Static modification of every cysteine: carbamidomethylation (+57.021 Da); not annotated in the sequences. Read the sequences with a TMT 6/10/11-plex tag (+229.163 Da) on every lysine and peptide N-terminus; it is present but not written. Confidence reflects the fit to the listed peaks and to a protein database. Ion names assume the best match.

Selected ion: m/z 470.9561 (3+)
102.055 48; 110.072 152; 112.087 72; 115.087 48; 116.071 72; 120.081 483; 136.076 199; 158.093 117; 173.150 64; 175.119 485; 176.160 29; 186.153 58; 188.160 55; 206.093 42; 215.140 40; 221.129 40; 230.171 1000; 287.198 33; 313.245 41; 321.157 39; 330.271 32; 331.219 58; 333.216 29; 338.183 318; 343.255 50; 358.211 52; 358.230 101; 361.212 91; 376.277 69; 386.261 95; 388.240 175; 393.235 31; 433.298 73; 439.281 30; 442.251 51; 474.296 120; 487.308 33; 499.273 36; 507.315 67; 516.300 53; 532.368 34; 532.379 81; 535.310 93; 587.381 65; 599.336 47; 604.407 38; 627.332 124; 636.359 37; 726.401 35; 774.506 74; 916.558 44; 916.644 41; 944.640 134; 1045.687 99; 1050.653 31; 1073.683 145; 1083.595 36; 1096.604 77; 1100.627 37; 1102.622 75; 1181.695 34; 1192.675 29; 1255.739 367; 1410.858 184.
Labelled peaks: 175.119 y1+, 338.183 y2+, 1050.653 y6+, 361.212 b1+, 474.296 b2+, 587.381 b3+, 944.640 b4+, 1073.683 b5+, 158.093 y1-NH3+, 321.157 y2-NH3+, 333.216 a1+, 916.644 a4+, 1045.687 a5+, 1410.858 p+, 102.055 imm E, 112.087 imm R-NH3, 136.076 imm Y, 230.171 intact tag
First choice: MIIKEYR (50%); else MLLKEYR (50%)
Neutral mass: 1409.846 Da

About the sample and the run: The sample comes from Homo sapiens. Conditions of this sample: strain: iPSC line with NKX2-1 GFP and SFTPC tdTomato reporters; material: iPSC-derived alveolar epithelial type 2 cells; genotype: doxycycline-inducible KRAS G12D in AAVS1; extract: whole proteome; tmt mix: doxycycline vs vehicle. Proteolytic enzyme: trypsin. For these measurements the instrument was Q Exactive HF-X. Fragments with a clear isotope pattern were recalculated as singly charged ions.